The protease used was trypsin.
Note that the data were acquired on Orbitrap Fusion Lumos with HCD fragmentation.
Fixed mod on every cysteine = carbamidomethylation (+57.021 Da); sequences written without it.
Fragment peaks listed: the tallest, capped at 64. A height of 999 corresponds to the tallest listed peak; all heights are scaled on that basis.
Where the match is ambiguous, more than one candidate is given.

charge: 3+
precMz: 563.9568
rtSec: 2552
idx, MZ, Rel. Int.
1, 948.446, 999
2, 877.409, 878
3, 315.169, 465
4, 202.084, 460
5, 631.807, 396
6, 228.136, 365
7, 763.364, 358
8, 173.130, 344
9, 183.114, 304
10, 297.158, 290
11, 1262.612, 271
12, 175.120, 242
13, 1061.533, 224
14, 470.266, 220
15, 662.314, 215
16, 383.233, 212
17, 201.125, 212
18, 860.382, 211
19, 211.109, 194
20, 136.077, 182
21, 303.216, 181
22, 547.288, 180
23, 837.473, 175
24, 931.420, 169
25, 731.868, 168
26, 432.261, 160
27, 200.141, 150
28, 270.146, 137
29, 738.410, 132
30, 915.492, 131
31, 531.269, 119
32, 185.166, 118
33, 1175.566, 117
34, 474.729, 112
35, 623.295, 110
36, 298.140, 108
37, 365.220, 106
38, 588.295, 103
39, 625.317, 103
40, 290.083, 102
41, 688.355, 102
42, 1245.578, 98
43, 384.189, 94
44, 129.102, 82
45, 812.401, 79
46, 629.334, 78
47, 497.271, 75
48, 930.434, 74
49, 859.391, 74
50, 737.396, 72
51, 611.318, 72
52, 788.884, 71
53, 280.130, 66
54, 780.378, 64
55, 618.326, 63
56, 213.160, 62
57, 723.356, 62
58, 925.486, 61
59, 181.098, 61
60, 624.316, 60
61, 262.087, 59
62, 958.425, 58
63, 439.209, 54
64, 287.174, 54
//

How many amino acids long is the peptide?
Peptide length = 15 residues.

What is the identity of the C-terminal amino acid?
The residue is arginine (R).

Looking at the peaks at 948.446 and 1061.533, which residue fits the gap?
Gap: 113.087 | Match: leucine or isoleucine (L/I) | Residue mass: 113.084

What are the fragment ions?
173.130 = int(SI-CO) | 175.120 = y1 | 183.114 = int(SI-H2O) | 200.141 = a2 | 201.125 = int(SI) | 202.084 = int(NS) | 211.109 = b2-NH3 | 228.136 = b2 | 287.174 = a3 | 297.158 = b3-H2O | 298.140 = b3-NH3 | 303.216 = y2 | 315.169 = b3 | 432.261 = y3 | 439.209 = y7++ | 474.729 = y8++ | 497.271 = b5-H2O | 531.269 = y9++ | 547.288 = y4 | 588.295 = y10++ | 611.318 = b6-H2O | 623.295 = y11-NH3++ | 629.334 = b6 | 631.807 = y11++ | 662.314 = y5 | 688.355 = y12++ | 723.356 = y13-NH3++ | 731.868 = y13++ | 763.364 = y6 | 780.378 = y14-NH3++ | 788.884 = y14++ | 859.391 = y7-H2O | 860.382 = y7-NH3 | 877.409 = y7 | 930.434 = y8-H2O | 931.420 = y8-NH3 | 948.446 = y8 | 1061.533 = y9 | 1175.566 = y10 | 1245.578 = y11-NH3 | 1262.612 = y11

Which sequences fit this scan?
* LNSISNLANTDDEKR [0.99]

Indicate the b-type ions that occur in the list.
b2, b3 and b6.